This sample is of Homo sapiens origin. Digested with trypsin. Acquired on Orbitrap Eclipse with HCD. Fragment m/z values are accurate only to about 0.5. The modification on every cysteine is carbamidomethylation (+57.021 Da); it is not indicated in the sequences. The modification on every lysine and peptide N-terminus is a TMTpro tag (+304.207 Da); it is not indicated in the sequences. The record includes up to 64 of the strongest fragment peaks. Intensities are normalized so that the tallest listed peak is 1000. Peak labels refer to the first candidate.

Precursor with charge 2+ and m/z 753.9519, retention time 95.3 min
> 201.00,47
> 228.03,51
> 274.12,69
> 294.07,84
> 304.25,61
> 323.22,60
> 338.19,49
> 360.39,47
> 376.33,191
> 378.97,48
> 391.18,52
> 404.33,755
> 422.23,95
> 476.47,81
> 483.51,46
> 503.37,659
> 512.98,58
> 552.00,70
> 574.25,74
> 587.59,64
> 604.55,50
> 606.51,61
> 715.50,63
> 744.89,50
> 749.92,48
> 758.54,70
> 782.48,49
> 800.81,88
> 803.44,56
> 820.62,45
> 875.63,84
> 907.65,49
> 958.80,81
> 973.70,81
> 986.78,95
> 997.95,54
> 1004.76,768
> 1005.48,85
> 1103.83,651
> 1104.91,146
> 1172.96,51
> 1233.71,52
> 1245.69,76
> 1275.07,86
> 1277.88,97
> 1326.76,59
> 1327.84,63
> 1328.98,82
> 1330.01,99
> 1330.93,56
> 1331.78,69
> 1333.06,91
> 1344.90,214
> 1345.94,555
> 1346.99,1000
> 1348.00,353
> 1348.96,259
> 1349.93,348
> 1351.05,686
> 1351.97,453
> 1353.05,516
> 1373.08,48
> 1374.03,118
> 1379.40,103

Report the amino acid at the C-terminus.
Arginine, i.e. R.

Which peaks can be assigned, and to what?
| m/z | ion |
|---|---|
| 820.62 | y_7 |
| 907.65 | y_8 +S |
| 1004.76 | y_9 +P |
| 1103.83 | y_10 +V |
| 404.33 | b_1 +V |
| 503.37 | b_2 +V |
| 758.54 | b_5 +PSA |
| 973.70 | b_7 +SQ |
| 1233.71 | b_9 +LF |
| 1333.06 | b_10 +V |
| 986.78 | y_9-H2O |
| 376.33 | a_1 |
| 1104.91 | y_10 M+1 |

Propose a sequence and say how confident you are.
VVPSASQLFVR
Est. probability: 0.99

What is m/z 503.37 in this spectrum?
The peak at m/z 503.37 belongs to b_2, i.e. the first 2 residues (VV), charge 1+.

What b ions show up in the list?
b1, b2, b5, b7, b9 and b10.

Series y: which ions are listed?
y7, y8, y9 and y10.